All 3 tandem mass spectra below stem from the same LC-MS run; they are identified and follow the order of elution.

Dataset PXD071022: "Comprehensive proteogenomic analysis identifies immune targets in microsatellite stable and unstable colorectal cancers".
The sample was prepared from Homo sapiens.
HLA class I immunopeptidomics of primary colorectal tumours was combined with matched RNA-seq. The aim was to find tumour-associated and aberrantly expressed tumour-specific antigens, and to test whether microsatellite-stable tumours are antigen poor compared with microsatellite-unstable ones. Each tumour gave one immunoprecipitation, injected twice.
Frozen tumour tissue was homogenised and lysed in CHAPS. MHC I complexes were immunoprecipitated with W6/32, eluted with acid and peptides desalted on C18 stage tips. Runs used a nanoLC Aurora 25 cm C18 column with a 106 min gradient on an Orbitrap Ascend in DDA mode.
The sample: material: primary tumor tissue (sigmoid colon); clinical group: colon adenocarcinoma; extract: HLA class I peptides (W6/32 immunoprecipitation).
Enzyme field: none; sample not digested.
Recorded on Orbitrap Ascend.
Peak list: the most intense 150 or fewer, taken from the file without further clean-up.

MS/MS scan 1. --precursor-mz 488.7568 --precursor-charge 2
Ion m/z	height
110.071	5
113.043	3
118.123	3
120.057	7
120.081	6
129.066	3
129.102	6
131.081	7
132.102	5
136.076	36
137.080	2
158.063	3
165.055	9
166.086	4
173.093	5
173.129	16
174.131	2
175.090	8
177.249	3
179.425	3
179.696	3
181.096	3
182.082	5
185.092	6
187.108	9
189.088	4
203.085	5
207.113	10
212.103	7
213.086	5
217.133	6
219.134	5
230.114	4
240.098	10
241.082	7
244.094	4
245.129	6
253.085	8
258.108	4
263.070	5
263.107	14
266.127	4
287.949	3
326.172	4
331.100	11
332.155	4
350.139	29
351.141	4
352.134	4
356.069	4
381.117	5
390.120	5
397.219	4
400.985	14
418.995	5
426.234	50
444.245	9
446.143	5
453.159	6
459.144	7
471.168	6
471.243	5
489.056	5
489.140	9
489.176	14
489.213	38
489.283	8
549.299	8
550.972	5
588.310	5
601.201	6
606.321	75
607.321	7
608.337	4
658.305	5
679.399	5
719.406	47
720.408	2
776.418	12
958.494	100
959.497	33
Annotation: y1 (132.102) | y2 (219.134) | y5 (549.299) | y6 (606.321) | y7 (719.406) | b2 (258.108) | y6-H2O (588.310) | b2-H2O (240.098) | b2-NH3 (241.082) | a2 (230.114) | y6 iso1 (607.321) | y7 iso1 (720.408)
First choice: QEIGSRSSL, probability 0.99
Mass error: +0.5 ppm
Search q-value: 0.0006

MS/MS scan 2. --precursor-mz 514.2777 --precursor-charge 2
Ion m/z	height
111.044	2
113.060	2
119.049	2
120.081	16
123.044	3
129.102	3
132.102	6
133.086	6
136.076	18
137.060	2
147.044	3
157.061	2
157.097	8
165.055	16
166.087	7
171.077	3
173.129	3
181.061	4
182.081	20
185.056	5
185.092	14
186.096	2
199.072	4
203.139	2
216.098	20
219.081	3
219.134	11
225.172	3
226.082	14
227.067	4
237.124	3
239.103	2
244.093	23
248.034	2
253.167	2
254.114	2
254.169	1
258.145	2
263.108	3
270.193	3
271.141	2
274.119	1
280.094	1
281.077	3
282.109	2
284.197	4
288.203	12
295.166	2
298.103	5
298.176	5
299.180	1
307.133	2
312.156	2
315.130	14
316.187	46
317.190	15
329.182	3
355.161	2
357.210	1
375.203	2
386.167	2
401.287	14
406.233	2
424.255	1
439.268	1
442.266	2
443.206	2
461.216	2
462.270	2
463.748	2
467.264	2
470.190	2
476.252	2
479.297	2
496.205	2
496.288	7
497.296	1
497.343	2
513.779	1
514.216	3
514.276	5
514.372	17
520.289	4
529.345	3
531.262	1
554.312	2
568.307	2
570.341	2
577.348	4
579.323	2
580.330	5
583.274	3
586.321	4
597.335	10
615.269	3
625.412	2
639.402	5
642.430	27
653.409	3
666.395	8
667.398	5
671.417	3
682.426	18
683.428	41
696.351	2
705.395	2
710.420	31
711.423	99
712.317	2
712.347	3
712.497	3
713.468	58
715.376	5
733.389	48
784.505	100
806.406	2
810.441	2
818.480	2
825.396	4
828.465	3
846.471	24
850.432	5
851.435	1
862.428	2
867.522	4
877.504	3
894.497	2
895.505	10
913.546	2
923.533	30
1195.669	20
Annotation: y1 (182.081) | y2 (295.166) | b2 (258.145) | b3 (329.182) | b4 (442.266) | b6 (586.321) | b7 (733.389) | b8 (846.471) | b3-NH3 (312.156) | b4-H2O (424.255) | b6-H2O (568.307) | b7-H2O (715.376) | b8-H2O (828.465) | a7 (705.395) | a8 (818.480) | p++ (514.276) | imm(F) (120.081) | imm(Y) (136.076)
First choice: KEALGSFIY, probability 0.90
Mass error: +2.2 ppm
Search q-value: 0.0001
Probable co-eluting peptide: NEAAQILRL (2+, m/z 514.30): y1 (132.102) | b2 (244.093) | y2 (288.203) | b3 (315.130) | b4 (386.167) | y3 (401.287) | y4 (514.372) | y5 (642.430) | y6 (713.468) | y7 (784.505) | y8 (913.546)

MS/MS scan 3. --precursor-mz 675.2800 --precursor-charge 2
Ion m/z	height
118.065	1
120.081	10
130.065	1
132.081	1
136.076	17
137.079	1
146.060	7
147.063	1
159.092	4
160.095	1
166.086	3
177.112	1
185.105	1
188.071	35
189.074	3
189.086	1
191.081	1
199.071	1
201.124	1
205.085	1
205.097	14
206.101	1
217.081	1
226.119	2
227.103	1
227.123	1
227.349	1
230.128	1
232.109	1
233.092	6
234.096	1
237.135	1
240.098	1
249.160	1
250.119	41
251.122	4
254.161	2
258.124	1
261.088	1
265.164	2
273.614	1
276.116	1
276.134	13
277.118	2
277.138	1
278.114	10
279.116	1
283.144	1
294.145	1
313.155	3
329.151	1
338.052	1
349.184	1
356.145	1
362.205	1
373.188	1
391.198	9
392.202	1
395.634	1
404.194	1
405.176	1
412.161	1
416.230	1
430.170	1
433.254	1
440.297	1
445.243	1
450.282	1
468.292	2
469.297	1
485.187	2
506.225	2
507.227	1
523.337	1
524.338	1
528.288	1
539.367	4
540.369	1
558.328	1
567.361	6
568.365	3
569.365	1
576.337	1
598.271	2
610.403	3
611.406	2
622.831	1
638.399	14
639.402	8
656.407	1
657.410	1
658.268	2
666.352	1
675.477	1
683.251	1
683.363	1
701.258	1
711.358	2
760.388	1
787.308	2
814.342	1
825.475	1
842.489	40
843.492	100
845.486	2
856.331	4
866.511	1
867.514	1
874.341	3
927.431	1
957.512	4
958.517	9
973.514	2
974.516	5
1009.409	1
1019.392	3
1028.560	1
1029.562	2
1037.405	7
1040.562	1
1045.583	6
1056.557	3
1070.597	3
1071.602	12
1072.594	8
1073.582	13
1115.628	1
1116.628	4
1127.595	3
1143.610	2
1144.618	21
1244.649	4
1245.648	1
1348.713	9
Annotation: y1 (166.086) | y2 (313.155) | b3 (430.170) | b5 (658.268) | b6 (787.308) | b7 (874.341) | b8 (1037.405) | b3-H2O (412.161) | b7-H2O (856.331) | b8-H2O (1019.392) | a8 (1009.409) | imm(F) (120.081) | imm(Y) (136.076) | imm(Y) iso1 (137.079)
First choice: HYEPMESYFF, probability 0.90
Mass error: +1.5 ppm
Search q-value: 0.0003